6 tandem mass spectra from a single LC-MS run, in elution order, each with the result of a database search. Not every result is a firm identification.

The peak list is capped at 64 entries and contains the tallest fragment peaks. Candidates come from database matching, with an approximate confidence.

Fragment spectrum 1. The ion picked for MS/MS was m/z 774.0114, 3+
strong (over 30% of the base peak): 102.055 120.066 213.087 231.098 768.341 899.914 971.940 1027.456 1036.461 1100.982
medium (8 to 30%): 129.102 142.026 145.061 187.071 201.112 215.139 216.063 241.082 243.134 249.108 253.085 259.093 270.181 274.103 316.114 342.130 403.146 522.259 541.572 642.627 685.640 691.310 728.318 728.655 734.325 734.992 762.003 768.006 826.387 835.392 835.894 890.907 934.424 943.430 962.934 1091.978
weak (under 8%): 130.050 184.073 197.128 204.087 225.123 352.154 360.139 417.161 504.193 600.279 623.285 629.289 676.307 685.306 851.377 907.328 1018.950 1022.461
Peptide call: ELEEKTHSREQSSQESGEET, 90%
Error: +1.1 ppm | Explained intensity: 71% | Bonds covered: 7 of 19 | Species: Mus musculus
Annotation:
| m/z | ion |
|---|---|
| 120.066 | y1+ |
| 249.108 | y2+ |
| 243.134 | b2+ |
| 835.392 | b14++ |
| 899.914 | b15++ |
| 943.430 | b16++ |
| 971.940 | b17++ |
| 1036.461 | b18++ |
| 1100.982 | b19++ |
| 231.098 | y2-H2O+ |
| 360.139 | y3-H2O+ |
| 417.161 | y4-H2O+ |
| 504.193 | y5-H2O+ |
| 225.123 | b2-H2O+ |
| 826.387 | b14-H2O++ |
| 890.907 | b15-H2O++ |
| 934.424 | b16-H2O++ |
| 962.934 | b17-H2O++ |
| 1027.456 | b18-H2O++ |
| 1091.978 | b19-H2O++ |
| 102.055 | a1+ |
| 215.139 | a2+ |
| 768.006 | prec-H2O+++ |
| 768.341 | prec-NH3+++ |
| 145.061 | int(SG) |
| 187.071 | int(GE) |
| 241.082 | int(EE-H2O) |
| 259.093 | int(EE) |
| 274.103 | int(ESG) |
| 316.114 | int(GEE) |
| 403.146 | int(ESGE) |
| 835.894 | b14++ isotope |

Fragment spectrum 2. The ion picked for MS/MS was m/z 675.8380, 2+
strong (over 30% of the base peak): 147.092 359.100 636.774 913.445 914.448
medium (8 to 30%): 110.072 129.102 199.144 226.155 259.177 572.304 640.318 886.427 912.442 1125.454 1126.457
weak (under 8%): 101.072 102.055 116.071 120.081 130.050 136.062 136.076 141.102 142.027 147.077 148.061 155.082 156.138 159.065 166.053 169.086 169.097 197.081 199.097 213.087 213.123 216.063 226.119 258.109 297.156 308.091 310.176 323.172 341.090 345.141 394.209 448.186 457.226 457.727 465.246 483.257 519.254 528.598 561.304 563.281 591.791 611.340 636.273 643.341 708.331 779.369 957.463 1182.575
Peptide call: APGPAAGGEAPKAGEA, 98%
Error: +2.9 ppm | Explained intensity: 16% | Bonds covered: 8 of 15 | Species: Mus musculus
Annotation:
| m/z | ion |
|---|---|
| 572.304 | y6+ |
| 643.341 | y7+ |
| 886.427 | y10+ |
| 957.463 | y11+ |
| 563.281 | y13++ |
| 1182.575 | y14+ |
| 591.791 | y14++ |
| 640.318 | y15++ |
| 169.097 | b2+ |
| 226.119 | b3+ |
| 323.172 | b4+ |
| 394.209 | b5+ |
| 465.246 | b6+ |
| 708.331 | b9+ |
| 779.369 | b10+ |
| 258.109 | y3-H2O+ |
| 141.102 | a2+ |
| 102.055 | imm(E) |

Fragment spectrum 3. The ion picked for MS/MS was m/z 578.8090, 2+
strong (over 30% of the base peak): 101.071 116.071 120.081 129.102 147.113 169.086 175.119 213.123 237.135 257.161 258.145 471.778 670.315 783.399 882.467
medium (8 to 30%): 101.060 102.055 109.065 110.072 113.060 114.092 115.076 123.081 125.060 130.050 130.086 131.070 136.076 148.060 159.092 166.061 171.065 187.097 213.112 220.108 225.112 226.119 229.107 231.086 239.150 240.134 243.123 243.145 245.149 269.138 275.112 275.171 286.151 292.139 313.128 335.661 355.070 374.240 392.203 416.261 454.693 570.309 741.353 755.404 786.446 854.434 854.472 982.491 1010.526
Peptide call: GGAGGAEQLLGAR, 55%; TNSKLNSHQK, 5%; other, 40%
More than one sequence is compatible with the scan.
Annotation (top candidate):
| m/z | ion |
|---|---|
| 175.119 | y1+ |
| 416.261 | y4+ |
| 786.446 | y7+ |
| 741.353 | b9+ |
| 854.434 | b10+ |
| 982.491 | b12+ |
| 286.151 | y3-NH3+ |
| 101.071 | imm(Q) |
| 102.055 | imm(E) |

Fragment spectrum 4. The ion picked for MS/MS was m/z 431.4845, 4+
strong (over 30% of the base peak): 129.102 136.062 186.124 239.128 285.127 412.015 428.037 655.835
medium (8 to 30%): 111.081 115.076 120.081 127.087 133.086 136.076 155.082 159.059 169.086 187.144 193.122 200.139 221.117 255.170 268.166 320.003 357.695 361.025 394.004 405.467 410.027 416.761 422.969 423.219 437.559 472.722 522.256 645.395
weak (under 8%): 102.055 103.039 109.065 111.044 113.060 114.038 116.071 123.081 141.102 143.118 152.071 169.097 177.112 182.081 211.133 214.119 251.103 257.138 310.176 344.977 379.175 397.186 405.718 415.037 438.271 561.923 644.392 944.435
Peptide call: NVAKPGLVDDFEKKY, 99%
Error: +5.8 ppm | Explained intensity: 22% | Bonds covered: 8 of 14 | Species: Mus musculus
Annotation:
| m/z | ion |
|---|---|
| 182.081 | y1+ |
| 310.176 | y2+ |
| 438.271 | y3+ |
| 357.695 | y5++ |
| 944.435 | y7+ |
| 472.722 | y7++ |
| 522.256 | y8++ |
| 655.835 | y11++ |
| 437.559 | y11+++ |
| 214.119 | b2+ |
| 186.124 | a2+ |
| 268.166 | int(PGL) |
| 102.055 | imm(E) |
| 120.081 | imm(F) |
| 136.076 | imm(Y) |

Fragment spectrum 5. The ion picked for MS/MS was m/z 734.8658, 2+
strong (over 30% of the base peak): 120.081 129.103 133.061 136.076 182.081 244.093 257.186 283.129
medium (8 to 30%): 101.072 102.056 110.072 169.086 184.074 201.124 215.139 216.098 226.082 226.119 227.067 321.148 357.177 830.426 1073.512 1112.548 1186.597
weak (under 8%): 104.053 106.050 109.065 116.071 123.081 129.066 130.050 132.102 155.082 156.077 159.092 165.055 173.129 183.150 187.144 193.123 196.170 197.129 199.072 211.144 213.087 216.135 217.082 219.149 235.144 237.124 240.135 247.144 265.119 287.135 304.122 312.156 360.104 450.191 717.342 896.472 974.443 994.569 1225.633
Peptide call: DQLSEDASKVITY, 99%
Error: +5.3 ppm | Explained intensity: 41% | Bonds covered: 7 of 12 | Species: Mus musculus
Annotation:
| m/z | ion |
|---|---|
| 182.081 | y1+ |
| 283.129 | y2+ |
| 896.472 | y8+ |
| 1112.548 | y10+ |
| 1225.633 | y11+ |
| 244.093 | b2+ |
| 357.177 | b3+ |
| 974.443 | b9+ |
| 1073.512 | b10+ |
| 1186.597 | b11+ |
| 265.119 | y2-H2O+ |
| 226.082 | b2-H2O+ |
| 227.067 | b2-NH3+ |
| 216.098 | a2+ |
| 101.072 | imm(Q) |
| 102.056 | imm(E) |
| 136.076 | imm(Y) |

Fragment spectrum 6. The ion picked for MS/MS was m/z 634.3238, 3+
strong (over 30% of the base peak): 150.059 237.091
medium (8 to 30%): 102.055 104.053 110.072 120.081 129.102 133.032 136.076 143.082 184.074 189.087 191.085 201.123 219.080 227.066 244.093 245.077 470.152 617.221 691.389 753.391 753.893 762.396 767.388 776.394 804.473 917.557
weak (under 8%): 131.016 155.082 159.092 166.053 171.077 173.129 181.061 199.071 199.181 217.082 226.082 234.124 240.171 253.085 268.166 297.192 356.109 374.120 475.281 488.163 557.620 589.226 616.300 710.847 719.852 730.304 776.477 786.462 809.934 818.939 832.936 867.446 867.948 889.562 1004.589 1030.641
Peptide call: EDENFILKHTGPGILSM, 90%
Error: +5.0 ppm | Explained intensity: 59% | Bonds covered: 7 of 16 | Species: Mus musculus
Annotation:
| m/z | ion |
|---|---|
| 150.059 | y1+ |
| 237.091 | y2+ |
| 245.077 | b2+ |
| 374.120 | b3+ |
| 488.163 | b4+ |
| 719.852 | b13++ |
| 776.394 | b14++ |
| 832.936 | b15++ |
| 219.080 | y2-H2O+ |
| 227.066 | b2-H2O+ |
| 356.109 | b3-H2O+ |
| 470.152 | b4-H2O+ |
| 617.221 | b5-H2O+ |
| 730.304 | b6-H2O+ |
| 710.847 | b13-H2O++ |
| 767.388 | b14-H2O++ |
| 867.446 | b16-H2O++ |
| 102.055 | a1+ |
| 217.082 | a2+ |
| 155.082 | int(GP) |
| 173.129 | int(LS-CO) |
| 201.123 | int(LS) |
| 226.082 | int(EN-H2O) |
| 244.093 | int(EN) |
| 268.166 | int(PGI) |
| 104.053 | imm(M) |
| 110.072 | imm(H) |
| 120.081 | imm(F) |
| 867.948 | b16-H2O++ isotope |

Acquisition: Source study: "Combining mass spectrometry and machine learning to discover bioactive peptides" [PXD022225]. The sample originates from Mus musculus. These peptides were analyzed without prior protease digestion. Precursors were fragmented using HCD.